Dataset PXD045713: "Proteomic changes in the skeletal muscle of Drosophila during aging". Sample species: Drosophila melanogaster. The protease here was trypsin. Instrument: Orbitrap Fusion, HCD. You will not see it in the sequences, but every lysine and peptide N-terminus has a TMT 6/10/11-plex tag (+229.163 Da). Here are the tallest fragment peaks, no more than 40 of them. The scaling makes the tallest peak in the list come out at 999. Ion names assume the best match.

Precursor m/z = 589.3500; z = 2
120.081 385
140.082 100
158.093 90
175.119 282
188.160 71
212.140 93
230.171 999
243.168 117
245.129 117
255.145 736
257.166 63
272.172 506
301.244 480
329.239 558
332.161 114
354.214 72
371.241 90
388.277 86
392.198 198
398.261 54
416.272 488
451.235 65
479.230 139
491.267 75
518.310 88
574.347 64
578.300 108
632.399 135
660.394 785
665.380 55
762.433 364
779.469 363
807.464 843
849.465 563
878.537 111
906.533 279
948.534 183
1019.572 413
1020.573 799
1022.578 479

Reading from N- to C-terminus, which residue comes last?
Arginine, i.e. R.

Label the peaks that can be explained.
y1	175.119
y2	272.172
y3	371.241
y4	518.310
y5	665.380
y6	762.433
y7	849.465
b1	329.239
b2	416.272
b4	660.394
b5	807.464
b6	906.533
y1-NH3	158.093
y2-NH3	255.145
y3-NH3	354.214
b2-H2O	398.261
a1	301.244
a2	388.277
a4	632.399
a5	779.469
a6	878.537
int(PF)	245.129
int(SPF)	332.161
int(PFF)	392.198
int(SPFF)	479.230
int(PFFV)	491.267
imm F	120.081
intact tag	230.171

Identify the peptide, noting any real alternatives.
- VSPFFVPR	99%

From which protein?
beta-ketoacyl-[acyl-carrier-protein] synthase I (CG12170, Q8IGI4), residues 162 to 169; the same sequence is also encoded elsewhere (other genes: 1).